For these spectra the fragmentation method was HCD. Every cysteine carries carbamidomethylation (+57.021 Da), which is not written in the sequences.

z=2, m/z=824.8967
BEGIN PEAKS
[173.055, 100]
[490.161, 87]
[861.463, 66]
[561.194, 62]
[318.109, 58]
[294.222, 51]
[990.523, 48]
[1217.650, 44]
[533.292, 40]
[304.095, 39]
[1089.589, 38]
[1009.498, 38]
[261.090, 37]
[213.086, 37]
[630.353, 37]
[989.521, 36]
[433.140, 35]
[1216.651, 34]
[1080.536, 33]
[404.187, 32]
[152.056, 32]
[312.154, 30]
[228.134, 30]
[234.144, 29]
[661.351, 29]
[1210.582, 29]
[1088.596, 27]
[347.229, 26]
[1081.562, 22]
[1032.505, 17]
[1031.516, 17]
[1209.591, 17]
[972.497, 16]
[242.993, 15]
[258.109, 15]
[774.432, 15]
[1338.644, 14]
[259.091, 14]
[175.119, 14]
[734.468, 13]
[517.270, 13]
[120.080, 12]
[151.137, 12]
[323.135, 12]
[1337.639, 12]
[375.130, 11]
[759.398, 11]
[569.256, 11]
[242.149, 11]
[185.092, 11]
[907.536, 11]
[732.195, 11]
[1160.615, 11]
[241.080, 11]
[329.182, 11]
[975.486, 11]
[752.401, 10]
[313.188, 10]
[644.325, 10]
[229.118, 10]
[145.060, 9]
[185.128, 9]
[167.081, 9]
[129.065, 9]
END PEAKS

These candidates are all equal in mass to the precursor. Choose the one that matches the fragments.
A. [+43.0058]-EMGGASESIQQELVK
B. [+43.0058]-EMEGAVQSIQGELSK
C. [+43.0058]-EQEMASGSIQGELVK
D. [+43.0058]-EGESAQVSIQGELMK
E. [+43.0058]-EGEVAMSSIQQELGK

B: [+43.0058]-EMEGAVQSIQGELSK.

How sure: secure
Fragment ions:
129.065 → int(GA)
145.060 → a1
173.055 → b1
228.134 → int(VQ)
234.144 → y2
242.149 → int(IQ)
258.109 → int(EGA)
261.090 → int(ME)
304.095 → b2
318.109 → int(MEG)
329.182 → int(QSI)
347.229 → y3
433.140 → b3
490.161 → b4
533.292 → y5
561.194 → b5
644.325 → y6-NH3
661.351 → y6
774.432 → y7
861.463 → y8
972.497 → y9-NH3
989.521 → y9
1088.596 → y10
1216.651 → y12
1217.650 → y12+i